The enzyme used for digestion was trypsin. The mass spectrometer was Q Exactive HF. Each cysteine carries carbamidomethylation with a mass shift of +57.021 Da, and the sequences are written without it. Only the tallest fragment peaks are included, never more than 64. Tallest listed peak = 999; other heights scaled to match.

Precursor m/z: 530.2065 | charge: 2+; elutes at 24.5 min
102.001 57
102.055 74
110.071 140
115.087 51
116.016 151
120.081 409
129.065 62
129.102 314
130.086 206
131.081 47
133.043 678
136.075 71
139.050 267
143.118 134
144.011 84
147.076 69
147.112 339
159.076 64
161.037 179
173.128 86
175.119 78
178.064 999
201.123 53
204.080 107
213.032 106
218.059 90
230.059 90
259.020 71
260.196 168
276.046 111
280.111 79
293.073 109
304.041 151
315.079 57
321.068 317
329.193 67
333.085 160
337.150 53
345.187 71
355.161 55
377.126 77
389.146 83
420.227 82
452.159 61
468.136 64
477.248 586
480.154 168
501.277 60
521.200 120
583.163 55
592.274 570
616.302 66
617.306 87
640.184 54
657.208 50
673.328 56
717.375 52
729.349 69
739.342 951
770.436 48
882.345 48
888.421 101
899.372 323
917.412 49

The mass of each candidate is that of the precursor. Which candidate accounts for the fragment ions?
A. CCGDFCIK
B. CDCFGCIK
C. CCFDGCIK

CCFDGCIK, option C.

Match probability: 99%
Fragment assignments: y_6 at 739.342; a_1 at 133.043; y_4 at 477.248; y_5 at 592.274; Imm-F at 120.081; y_1 at 147.112; y_7 at 899.372; b_2 at 321.068; y_1-18 at 129.102; y_1-17 at 130.086; y_2 at 260.196; internal CFDG at 480.154; internal DGC at 333.085; precursor-18^2 at 521.200; a_2 at 293.073; internal GC at 218.059; y_3 at 420.227; b_3 at 468.136; b_4 at 583.163; b_5 at 640.184; y_7-17 at 882.345